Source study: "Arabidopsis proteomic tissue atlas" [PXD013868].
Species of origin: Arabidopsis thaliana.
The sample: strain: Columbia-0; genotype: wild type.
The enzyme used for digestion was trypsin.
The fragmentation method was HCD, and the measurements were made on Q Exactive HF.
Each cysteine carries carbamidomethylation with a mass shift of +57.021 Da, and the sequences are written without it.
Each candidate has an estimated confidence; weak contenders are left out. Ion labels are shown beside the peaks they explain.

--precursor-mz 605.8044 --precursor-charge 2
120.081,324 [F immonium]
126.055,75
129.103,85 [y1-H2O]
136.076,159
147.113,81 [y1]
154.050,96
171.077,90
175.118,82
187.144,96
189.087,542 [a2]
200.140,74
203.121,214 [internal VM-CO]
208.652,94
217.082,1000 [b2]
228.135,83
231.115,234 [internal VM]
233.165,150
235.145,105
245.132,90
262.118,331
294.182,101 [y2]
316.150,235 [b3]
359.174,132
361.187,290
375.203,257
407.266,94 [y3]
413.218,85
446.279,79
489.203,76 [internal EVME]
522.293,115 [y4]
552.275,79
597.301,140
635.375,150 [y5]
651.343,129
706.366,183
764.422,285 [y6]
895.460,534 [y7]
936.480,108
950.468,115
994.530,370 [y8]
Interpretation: SEVMEIDLFK, 99%
Calculated mass: 1209.5951 Da
Error: -0.7 ppm
Bonds covered: 8 of 9